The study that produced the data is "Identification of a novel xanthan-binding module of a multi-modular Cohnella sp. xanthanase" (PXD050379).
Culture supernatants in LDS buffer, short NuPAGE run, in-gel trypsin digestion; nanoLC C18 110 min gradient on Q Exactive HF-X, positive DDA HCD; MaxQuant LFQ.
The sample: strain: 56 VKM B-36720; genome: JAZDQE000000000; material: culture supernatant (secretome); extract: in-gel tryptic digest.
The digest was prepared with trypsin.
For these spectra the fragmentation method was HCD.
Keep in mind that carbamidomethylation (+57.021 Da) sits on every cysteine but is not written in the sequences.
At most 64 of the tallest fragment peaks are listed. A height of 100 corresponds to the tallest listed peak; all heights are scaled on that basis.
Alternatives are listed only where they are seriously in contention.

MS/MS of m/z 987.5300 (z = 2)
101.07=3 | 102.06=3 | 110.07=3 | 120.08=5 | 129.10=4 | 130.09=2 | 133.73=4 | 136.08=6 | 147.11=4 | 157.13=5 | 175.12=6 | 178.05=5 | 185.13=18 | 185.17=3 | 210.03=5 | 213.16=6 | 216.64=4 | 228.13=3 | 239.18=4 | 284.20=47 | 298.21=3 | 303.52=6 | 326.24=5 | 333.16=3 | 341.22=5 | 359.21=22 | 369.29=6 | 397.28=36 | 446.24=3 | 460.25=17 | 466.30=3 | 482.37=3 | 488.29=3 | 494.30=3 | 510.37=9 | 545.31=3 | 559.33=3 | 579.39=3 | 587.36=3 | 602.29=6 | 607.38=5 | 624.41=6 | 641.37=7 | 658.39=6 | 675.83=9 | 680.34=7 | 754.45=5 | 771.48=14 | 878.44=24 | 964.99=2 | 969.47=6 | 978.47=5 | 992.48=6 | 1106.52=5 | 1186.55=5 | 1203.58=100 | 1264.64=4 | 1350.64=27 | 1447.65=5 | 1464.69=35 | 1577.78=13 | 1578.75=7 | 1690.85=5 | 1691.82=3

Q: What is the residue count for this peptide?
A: Number of residues: 18.

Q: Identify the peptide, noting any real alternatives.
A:
1) AIVLLNFPNNPTGYTPSR (prob. 99%)

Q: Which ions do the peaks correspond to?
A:
mz,ion
120.08,Imm-F
136.08,Imm-Y
157.13,a2
175.12,y1
185.13,b2
185.17,int(IV-CO)
213.16,int(IV)
228.13,int(LN)
284.20,b3
326.24,int(IVL)
341.22,int(LLN)
359.21,y3
369.29,a4
397.28,b4
460.25,y4
488.29,int(LLNF)
510.37,b5
602.29,y11^2
607.38,b6-NH3
624.41,b6
675.83,y12^2
680.34,y6
754.45,b7-NH3
771.48,b7
878.44,y8
992.48,y9
1106.52,y10
1186.55,y11-NH3
1203.58,y11
1350.64,y12
1464.69,y13
1577.78,y14
1690.85,y15